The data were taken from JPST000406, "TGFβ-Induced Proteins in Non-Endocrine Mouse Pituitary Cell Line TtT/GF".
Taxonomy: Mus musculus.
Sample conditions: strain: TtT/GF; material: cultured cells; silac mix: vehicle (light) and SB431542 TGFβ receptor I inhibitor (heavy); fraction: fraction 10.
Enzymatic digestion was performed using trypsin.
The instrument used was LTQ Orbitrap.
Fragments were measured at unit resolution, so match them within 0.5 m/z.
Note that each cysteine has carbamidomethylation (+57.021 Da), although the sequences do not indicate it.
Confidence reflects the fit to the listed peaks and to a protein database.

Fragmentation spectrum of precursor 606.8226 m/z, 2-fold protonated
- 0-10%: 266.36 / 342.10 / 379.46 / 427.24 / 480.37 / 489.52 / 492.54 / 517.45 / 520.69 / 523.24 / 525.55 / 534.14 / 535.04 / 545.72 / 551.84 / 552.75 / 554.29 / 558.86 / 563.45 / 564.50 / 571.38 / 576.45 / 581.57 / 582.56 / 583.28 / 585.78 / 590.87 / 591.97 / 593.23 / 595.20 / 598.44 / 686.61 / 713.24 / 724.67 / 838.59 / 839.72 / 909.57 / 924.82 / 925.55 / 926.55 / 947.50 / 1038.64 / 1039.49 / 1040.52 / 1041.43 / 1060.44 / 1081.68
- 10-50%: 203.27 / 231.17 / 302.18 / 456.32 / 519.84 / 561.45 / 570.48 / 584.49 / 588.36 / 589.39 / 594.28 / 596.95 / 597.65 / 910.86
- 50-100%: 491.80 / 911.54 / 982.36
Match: MVAPQYQELK[+6.0201] 99%
Calculated monoisotopic mass: 1211.6316 Da
Precursor error: -0.8 ppm
Explained intensity: 56%
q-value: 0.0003
Residues whose order the peaks leave open: P4-Y6, Q7-E8
Fragment ions: y2+ 266.36 | y4+ 523.24 | y7+ 911.54 | y7++ 456.32 | y8+ 982.36 | y8++ 491.80 | y9+ 1081.68 | b2+ 231.17 | b3+ 302.18 | b8+ 947.50 | b9+ 1060.44 | a2+ 203.27 | prec-H2O++ 597.65